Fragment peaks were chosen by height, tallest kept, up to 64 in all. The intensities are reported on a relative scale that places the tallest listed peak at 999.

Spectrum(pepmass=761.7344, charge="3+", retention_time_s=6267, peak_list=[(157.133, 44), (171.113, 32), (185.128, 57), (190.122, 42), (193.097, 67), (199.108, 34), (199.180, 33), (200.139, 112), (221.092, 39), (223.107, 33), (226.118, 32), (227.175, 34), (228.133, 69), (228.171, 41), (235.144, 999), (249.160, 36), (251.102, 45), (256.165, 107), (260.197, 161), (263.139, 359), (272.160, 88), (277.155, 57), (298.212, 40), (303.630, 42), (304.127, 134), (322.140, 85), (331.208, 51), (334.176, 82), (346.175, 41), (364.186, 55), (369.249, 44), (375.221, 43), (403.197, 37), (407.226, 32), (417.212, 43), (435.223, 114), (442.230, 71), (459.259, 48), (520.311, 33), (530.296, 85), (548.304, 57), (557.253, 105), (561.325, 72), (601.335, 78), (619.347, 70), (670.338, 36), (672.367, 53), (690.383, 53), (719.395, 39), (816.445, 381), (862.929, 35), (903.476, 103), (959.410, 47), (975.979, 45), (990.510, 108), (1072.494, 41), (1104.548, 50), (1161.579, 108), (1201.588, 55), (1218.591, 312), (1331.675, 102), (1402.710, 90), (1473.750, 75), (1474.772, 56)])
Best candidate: YVASYLLAALGGNSSPSAK(cm)DIK, medium
Precursor neutral mass: 2282.181 Da
Interpreted peaks: y2 (260.197) | y3 (375.221) | y4 (561.325) | y6 (719.395) | y7 (816.445) | y8 (903.476) | y9 (990.510) | y10 (1104.548) | y11 (1161.579) | y12 (1218.591) | y13 (1331.675) | y14 (1402.710) | y15 (1473.750) | b2 (263.139) | b3 (334.176) | y4-H2O^2 (272.160) | b4-H2O (403.197) | a2 (235.144) | int(LA-CO) (157.133) | int(VA) (171.113) | int(LA) (185.128) | int(LL-CO) (199.180) | int(SY-CO) (223.107) | int(LL) (227.175) | int(LGG) (228.133) | int(YL-CO) (249.160) | int(SY) (251.102) | int(LAA) (256.165) | int(YL) (277.155) | int(LLA) (298.212) | int(ASY-H2O) (304.127) | int(ASY) (322.140) | int(SYL-H2O) (346.175) | int(SYL) (364.186) | int(LLAA) (369.249) | int(ASYL) (435.223) | int(PSAK(cm)) (442.230) | int(PSAK(cm)D) (557.253) | int(PSAK(cm)DI) (670.338)

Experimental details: Species listed for the study: Caenorhabditis elegans and Homo sapiens. The protease used was trypsin. Tandem mass spectra were obtained on Q Exactive HF by means of HCD fragmentation.